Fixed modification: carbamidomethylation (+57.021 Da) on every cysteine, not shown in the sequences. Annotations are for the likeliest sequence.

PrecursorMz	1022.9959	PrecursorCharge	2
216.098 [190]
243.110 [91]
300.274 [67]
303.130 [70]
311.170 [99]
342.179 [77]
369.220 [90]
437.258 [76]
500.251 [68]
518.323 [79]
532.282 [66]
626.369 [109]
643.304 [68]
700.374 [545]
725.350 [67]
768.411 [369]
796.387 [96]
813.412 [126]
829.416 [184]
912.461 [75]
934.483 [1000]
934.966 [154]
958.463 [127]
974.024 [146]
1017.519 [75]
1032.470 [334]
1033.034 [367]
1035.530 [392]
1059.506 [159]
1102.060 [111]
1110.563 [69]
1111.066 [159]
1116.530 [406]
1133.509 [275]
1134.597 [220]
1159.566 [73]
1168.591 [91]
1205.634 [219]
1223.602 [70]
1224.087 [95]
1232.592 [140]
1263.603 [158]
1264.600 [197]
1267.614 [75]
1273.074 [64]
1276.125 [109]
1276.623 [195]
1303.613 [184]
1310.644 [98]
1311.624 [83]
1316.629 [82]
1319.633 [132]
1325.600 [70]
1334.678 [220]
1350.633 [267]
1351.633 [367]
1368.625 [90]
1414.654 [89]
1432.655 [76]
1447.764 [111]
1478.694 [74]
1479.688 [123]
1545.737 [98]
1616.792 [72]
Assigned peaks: int. QS at 216.098, int. NQ at 243.110, b3 at 342.179, y3 at 437.258, b5 at 500.251, y11-18^2 at 643.304, b7-17 at 725.350, y6 at 768.411, b8-17 at 796.387, b8 at 813.412, b9 at 912.461, y8-98 at 934.483, prec-98^2 at 974.024, y8 at 1032.470, y9-98 at 1035.530, b11 at 1110.563, y9 at 1133.509, y10-98 at 1134.597, y11-98 at 1205.634, y10 at 1232.592, y11 at 1303.613, y12-98 at 1334.678, y12-18 at 1414.654, y12 at 1432.655, y13-98 at 1447.764, y13 at 1545.737, y14 at 1616.792
Peptide call: VNQSALEAVTPS[+79.9663]PSFQQR[+6.0201], 99%
PTMs: phosphorylation on S12 and a heavy SILAC label on R18 | Formula: C78[13C]6H136N25O32P | Calculated monoisotopic mass: 2043.9722 Da | Protein's organism: Homo sapiens | Residues whose order the peaks leave open: V1-Q3, P13-F15, Q16-R18

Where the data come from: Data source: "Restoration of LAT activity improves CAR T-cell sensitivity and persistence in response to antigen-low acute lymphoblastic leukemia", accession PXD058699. Source organism: Homo sapiens. Experimental condition: strain: Jurkat (CD22BBz CAR clone) co-incubated with NALM6; material: cells; time: 15 min co-incubation; extract: phosphopeptides (TiO2 and Fe-NTA enrichment); fraction: high pH fraction 5. Digestion: trypsin. Fragmentation: HCD; instrument: Q Exactive HF-X.